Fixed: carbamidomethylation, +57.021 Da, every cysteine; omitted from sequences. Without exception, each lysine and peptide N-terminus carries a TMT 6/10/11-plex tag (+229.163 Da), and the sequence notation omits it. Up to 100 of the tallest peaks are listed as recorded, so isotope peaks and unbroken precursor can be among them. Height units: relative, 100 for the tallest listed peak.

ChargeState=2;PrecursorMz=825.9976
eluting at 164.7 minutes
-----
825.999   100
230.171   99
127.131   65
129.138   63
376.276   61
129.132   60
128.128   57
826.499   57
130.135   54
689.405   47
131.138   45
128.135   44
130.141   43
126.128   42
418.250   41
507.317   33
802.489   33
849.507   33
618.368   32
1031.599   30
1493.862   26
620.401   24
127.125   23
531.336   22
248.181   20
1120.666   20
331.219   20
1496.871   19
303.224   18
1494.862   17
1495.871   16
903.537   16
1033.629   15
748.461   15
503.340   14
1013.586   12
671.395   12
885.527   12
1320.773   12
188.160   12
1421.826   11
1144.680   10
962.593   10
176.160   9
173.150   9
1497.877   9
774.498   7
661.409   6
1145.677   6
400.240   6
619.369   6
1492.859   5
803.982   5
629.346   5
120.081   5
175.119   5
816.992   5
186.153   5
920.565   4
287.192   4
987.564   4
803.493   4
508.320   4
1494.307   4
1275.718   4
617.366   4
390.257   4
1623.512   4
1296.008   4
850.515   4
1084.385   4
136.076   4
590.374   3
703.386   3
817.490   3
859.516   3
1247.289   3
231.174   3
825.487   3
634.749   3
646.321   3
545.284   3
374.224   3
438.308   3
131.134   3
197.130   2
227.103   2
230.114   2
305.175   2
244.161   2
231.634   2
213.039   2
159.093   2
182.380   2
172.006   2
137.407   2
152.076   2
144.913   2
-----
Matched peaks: [(376.276, "y1"), (507.317, "y2"), (620.401, "y3"), (748.461, "y4"), (849.507, "y5"), (962.593, "y6"), (1033.629, "y7"), (1120.666, "y8"), (1320.773, "y10"), (331.219, "b1"), (418.250, "b2"), (531.336, "b3"), (618.368, "b4"), (689.405, "b5"), (802.489, "b6"), (903.537, "b7"), (1031.599, "b8"), (1144.680, "b9"), (1275.718, "b10"), (400.240, "b2-H2O"), (671.395, "b5-H2O"), (885.527, "b7-H2O"), (1013.586, "b8-H2O"), (303.224, "a1"), (390.257, "a2"), (503.340, "a3"), (590.374, "a4"), (661.409, "a5"), (774.498, "a6"), (816.992, "prec-H2O++"), (825.999, "prec++"), (230.114, "int. TQ"), (230.171, "cleaved tag"), (126.128, "tag reporter"), (127.125, "tag reporter"), (127.131, "tag reporter"), (128.128, "tag reporter"), (128.135, "tag reporter"), (129.132, "tag reporter"), (129.138, "tag reporter"), (130.135, "tag reporter"), (130.141, "tag reporter"), (131.134, "tag reporter"), (131.138, "tag reporter"), (231.174, "cleaved tag iso1"), (508.320, "y2 iso1"), (619.369, "b4 iso1"), (803.493, "b6 iso1"), (817.490, "prec-H2O++ iso1"), (826.499, "prec++ iso1"), (850.515, "y5 iso1"), (1145.677, "b9 iso1")]
Best candidate: TSLSALTQLMK
Confidence: secure
Close rivals: none
PTMs: only the fixed ones; Molecular formula: C67[13C]8H133N15[15N]2O21S; Monoisotopic mass: 1649.9792 Da; Intensity explained: 84%; Taxon: Homo sapiens; Neutral mass: 1649.981 Da

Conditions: The sample analysed here came from Homo sapiens. Experimental condition: material: lung tissue; clinical group: never-smoker lung adenocarcinoma without EGFR or ALK alteration; extract: tryptic peptides, high-pH reversed-phase fraction, global proteome; fraction: 4. The digest was prepared with trypsin. Tandem mass spectra were obtained on Q Exactive by means of HCD fragmentation.